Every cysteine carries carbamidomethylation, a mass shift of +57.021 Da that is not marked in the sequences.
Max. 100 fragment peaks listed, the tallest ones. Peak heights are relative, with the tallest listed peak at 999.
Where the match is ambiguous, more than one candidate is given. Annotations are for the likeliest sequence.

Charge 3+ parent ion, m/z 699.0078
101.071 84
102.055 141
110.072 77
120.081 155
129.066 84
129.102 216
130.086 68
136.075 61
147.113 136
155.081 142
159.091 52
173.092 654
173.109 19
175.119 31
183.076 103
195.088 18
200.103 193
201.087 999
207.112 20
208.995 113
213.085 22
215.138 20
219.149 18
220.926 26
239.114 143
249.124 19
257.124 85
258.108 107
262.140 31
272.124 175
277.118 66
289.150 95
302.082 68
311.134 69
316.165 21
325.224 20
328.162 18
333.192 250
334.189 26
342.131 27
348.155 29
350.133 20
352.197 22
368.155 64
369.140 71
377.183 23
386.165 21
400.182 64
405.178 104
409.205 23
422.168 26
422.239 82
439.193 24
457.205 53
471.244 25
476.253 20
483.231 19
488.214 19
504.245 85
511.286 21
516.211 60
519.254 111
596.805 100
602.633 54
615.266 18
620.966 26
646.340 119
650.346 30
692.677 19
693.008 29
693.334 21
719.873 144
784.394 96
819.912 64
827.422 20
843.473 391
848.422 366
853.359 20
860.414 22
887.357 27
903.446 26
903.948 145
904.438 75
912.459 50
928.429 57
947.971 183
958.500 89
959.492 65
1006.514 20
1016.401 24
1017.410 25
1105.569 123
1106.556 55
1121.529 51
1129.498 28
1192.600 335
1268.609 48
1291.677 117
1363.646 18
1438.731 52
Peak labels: 201.087 = b2, 173.092 = a2, 843.473 = y7, 848.422 = y15++, 1192.600 = y10, 333.192 = y2, 129.102 = y1-H2O, 200.103 = AQ internal, 947.971 = y17++, 272.124 = b3, 120.081 = F immonium, 719.873 = y12++, 102.055 = E immonium, 147.113 = y1, 1105.569 = y9, 646.340 = y11++, 1291.677 = y11, 519.254 = y4, 258.108 = GAE internal, 405.178 = GAEF internal, 183.076 = b2-H2O, 596.805 = y10++, 784.394 = y13++, 958.500 = y8, 257.124 = AQG internal, 129.066 = GA internal, 101.071 = Q immonium, 422.239 = y7++, 130.086 = y1-NH3, 277.118 = EF internal, 819.912 = y14++, 400.182 = b4, 457.205 = b5, 1438.731 = y12, 159.091 = W immonium, 912.459 = y16++, 693.008 = prec-H2O+++, 348.155 = AEF internal, 903.446 = y16-H2O++, 471.244 = y8-NH3++, 439.193 = b5-H2O, 213.085 = DP internal, 386.165 = EAQG internal, 316.165 = y2-NH3, 693.334 = prec-NH3+++, 511.286 = PVKGE internal, 350.133 = SFD internal, 325.224 = PVK internal, 249.124 = EF-CO internal, 328.162 = AQGA internal
Likeliest peptide: AEAQGAEFVSFDPVKGEWK
Est. probability: 0.99
Competing matches: -
Calculated monoisotopic mass: 2094.0058 Da; Intensity explained: 74%; Bonds covered: 14 of 18; Neutral mass: 2094.002 Da

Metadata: Sample origin: Arabidopsis thaliana. The sample: strain: Columbia-0; genotype: wild type. The digesting enzyme was trypsin. Setup: Q Exactive HF, HCD.